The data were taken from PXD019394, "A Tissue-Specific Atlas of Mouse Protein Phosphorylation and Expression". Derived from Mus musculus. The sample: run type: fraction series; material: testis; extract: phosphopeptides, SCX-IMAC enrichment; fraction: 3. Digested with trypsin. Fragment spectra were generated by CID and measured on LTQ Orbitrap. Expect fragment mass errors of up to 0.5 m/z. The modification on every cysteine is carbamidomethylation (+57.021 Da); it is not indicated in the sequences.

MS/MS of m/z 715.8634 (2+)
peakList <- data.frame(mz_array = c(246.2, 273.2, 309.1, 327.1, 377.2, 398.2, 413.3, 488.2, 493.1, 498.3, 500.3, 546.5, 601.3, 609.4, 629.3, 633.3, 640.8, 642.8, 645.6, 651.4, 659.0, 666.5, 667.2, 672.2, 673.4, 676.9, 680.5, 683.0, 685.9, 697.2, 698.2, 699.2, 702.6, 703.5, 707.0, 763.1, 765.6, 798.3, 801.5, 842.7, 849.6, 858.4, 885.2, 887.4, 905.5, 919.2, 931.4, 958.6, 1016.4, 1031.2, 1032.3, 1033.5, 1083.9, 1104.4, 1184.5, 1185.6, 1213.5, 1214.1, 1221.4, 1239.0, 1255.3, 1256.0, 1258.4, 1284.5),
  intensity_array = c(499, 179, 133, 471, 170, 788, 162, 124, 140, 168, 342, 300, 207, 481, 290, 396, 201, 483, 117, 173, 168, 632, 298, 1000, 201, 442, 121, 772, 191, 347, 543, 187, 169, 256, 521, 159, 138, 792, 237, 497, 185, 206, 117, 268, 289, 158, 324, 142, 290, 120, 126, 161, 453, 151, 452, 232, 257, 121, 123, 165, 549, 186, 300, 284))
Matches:
1. [Carbamyl]-AVLAQGQSSEQAAK (prob. 90%)
Modifications: carbamylation on the N-terminus
Molecular formula: C58H99N19O23
Monoisotopic mass: 1429.7161 Da
Intensity explained: 31%
Bond coverage: 9 of 13
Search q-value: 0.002
Protein match: Protein deacetylase HDAC6 (Hdac6, Q9Z2V5)
Location: 902-915
Observed mass: 1429.712 Da
Order not fixed by the main ion series: G6-S8, E10-A12
Fragment assignments: 309.1 = b3-H2O, 327.1 = b3, 398.2 = b4, 498.3 = a5, 546.5 = y5, 609.4 = y12^2+, 633.3 = y6, 659.0 = y13^2+, 707.0 = parent-H2O^2+, 798.3 = b8, 887.4 = y9-H2O, 905.5 = y9, 1016.4 = y10-NH3, 1033.5 = y10, 1104.4 = y11, 1213.5 = b12, 1284.5 = b13